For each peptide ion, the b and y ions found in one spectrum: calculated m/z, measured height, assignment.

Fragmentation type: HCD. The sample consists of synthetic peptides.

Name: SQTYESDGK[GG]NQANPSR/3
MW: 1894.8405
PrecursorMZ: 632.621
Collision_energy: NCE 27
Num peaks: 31
175.119 4 y1
216.098 66 b2
237.127 10 y4(2+)
262.151 2 y2
317.146 16 b3
336.675 1 y6(2+)
359.204 57 y3
393.696 4 y7(2+)
473.247 33 y4
480.209 2 b4
514.765 2 y8(2+)
543.276 10 y9(2+)
544.284 36 y5
600.789 5 y10(2+)
609.251 4 b5
612.760 2 b10(2+)
644.305 25 y11(2+)
672.342 15 y6
676.789 2 b11(2+)
708.827 27 y12(2+)
786.385 25 y7
790.358 46 y13(2+)
811.310 1 b7
840.882 100 y14(2+)
868.332 1 b8
1028.523 2 y8
1085.545 7 y9
1110.470 2 b9
1200.572 3 y10
1287.604 6 y11
1416.646 2 y12

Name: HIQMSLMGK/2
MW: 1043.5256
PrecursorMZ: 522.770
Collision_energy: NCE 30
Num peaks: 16
147.113 27 y1
204.134 67 y2
251.150 85 b2
299.144 5 b5(2+)
335.175 37 y3
379.209 10 b3
448.259 6 y4
510.249 10 b4
535.291 13 y5
597.281 21 b5
666.331 21 y6
710.365 36 b6
794.390 100 y7
841.406 19 b7
898.427 7 b8
907.474 51 y8

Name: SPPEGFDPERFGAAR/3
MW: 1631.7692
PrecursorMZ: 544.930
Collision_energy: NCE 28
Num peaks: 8
185.092 12 b2
452.243 28 y8(2+)
583.291 1 y10(2+)
611.802 10 y11(2+)
676.323 7 y12(2+)
724.849 100 y13(2+)
730.304 2 b7
903.480 1 y8

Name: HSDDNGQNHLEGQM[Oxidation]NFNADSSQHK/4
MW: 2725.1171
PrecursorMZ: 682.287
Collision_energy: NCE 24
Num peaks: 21
293.651 9 y5(2+)
443.704 18 y8(2+)
503.192 9 b9(2+)
517.239 18 y9(2+)
527.211 45 b14(3+)
559.734 18 b10(2+)
565.226 27 b15(3+)
586.294 18 y5
614.248 55 b16(3+)
624.255 45 b11(2+)
652.766 9 b12(2+)
675.942 45 b18(3+)
701.321 55 y6
716.795 82 b13(2+)
772.358 64 y7
790.313 55 b14(2+)
847.335 91 b15(2+)
863.693 18 y23(3+)
886.401 100 y8
920.869 18 b16(2+)
1033.470 18 y9

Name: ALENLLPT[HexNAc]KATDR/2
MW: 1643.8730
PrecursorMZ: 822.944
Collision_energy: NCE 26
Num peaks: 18
175.119 9 y1
185.128 5 b2
314.171 4 b3
391.194 2 y3
428.214 11 b4
462.231 5 y4
541.298 37 b5
590.326 2 y5
654.382 24 b6
666.362 9 y10(2+)
730.883 15 y11(2+)
894.453 1 y6
991.505 100 y7
1104.589 30 y8
1217.674 5 y9
1331.717 5 y10
1460.759 1 y11
1470.769 4 b12

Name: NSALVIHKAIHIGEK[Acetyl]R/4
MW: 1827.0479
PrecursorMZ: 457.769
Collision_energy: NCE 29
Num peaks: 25
175.119 4 y1
202.082 19 b2
322.690 22 y5(2+)
345.224 22 y2
391.219 18 y6(2+)
410.907 36 y10(3+)
447.761 3 y7(2+)
448.602 62 y11(3+)
474.267 5 y3
481.625 76 y12(3+)
483.280 13 y8(2+)
519.319 100 y13(3+)
531.289 97 y4
542.998 38 y14(3+)
547.327 48 y9(2+)
572.009 31 y15(3+)
615.857 79 y10(2+)
644.373 44 y5
672.399 58 y11(2+)
721.933 36 y12(2+)
778.475 3 y13(2+)
781.432 14 y6
894.516 4 y7
965.553 13 y8
1093.648 5 y9

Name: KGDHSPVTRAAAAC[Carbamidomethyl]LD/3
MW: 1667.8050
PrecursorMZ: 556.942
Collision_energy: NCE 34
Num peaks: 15
134.045 20 y1
247.129 21 y2
263.124 2 b5(2+)
301.151 10 b3
361.185 1 b7(2+)
407.159 2 y3
438.210 10 b4
489.759 2 b9(2+)
525.242 11 b5
560.797 12 b11(2+)
596.315 38 b12(2+)
631.834 100 b13(2+)
711.849 67 b14(2+)
768.391 4 b15(2+)
1262.660 1 b13

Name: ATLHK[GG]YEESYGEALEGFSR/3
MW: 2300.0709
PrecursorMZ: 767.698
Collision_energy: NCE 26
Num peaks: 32
173.092 3 b2
175.119 5 y1
262.151 6 y2
409.219 4 y3
423.235 7 b4
466.241 42 y4
479.243 3 b7(2+)
543.764 9 b8(2+)
564.770 7 y10(2+)
587.280 20 b9(2+)
595.283 69 y5
608.286 4 y11(2+)
665.373 4 b5
668.812 21 b10(2+)
672.807 3 y12(2+)
697.323 12 b11(2+)
708.367 63 y6
761.844 25 b12(2+)
779.405 64 y7
797.363 35 b13(2+)
828.436 9 b6
853.905 13 b14(2+)
908.447 27 y8
918.426 7 b15(2+)
957.479 11 b7
965.469 100 y9
1008.458 6 y16(2+)
1086.521 13 b8
1128.532 24 y10
1173.553 16 b9
1215.564 11 y11
1336.617 4 b10

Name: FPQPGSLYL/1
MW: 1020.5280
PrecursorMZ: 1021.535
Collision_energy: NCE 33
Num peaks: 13
245.128 13 b2
295.165 12 y2
373.187 26 b3
408.249 2 y3
470.240 3 b4
527.261 5 b5
552.303 3 y5
614.293 7 b6
649.356 100 y6
727.377 10 b7
777.414 2 y7
874.467 6 y8
890.441 5 b8

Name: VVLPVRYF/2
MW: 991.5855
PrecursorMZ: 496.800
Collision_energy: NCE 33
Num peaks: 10
199.144 45 b2
312.228 3 b3
329.150 1 y2
341.190 31 y5(2+)
397.732 5 y6(2+)
485.251 3 y3
584.319 9 y4
681.372 100 y5
794.456 52 y6
893.524 6 y7

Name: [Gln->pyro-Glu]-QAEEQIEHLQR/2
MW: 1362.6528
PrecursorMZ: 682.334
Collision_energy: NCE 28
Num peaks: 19
175.119 36 y1
183.076 9 b2
303.178 51 y2
312.119 33 b3
398.227 5 y6(2+)
416.262 49 y3
441.162 46 b4
462.257 28 y7(2+)
526.778 27 y8(2+)
553.320 100 y4
569.220 57 b5
591.299 16 y9(2+)
795.447 71 y6
811.347 5 b7
923.506 27 y7
948.406 25 b8
1052.548 8 y8
1061.490 17 b9
1189.548 17 b10

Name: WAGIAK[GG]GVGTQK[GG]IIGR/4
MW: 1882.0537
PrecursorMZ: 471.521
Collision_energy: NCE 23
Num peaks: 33
175.119 3 y1
229.658 3 y4(2+)
232.140 41 y2
258.124 30 b2
315.145 8 b3
345.224 76 y3
350.727 18 y5(2+)
371.206 17 b6(2+)
414.756 9 y6(2+)
428.229 12 b4
449.251 9 b8(2+)
458.309 50 y4
462.272 30 y11(3+)
465.280 11 y7(2+)
475.925 10 b12(3+)
485.951 25 y12(3+)
493.791 69 y8(2+)
499.266 23 b5
513.619 9 b13(3+)
523.646 11 y13(3+)
542.653 65 y14(3+)
543.325 46 y9(2+)
566.332 63 y15(3+)
570.321 6 b15(3+)
571.836 100 y10(2+)
692.905 7 y11(2+)
700.446 10 y5
713.383 13 b12(2+)
728.423 22 y12(2+)
741.404 6 b6
769.926 4 b13(2+)
798.426 6 b7
986.574 4 y8

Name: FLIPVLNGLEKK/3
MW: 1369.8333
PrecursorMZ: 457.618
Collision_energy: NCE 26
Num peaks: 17
147.113 3 y1
261.160 36 b2
275.208 5 y2
374.244 4 b3
401.245 2 y7(2+)
404.250 1 y3
450.779 2 y8(2+)
471.297 1 b4
499.306 100 y9(2+)
555.848 38 y10(2+)
570.365 3 b5
574.356 5 y5
612.390 2 y11(2+)
688.399 9 y6
801.483 16 y7
900.551 6 y8
997.604 6 y9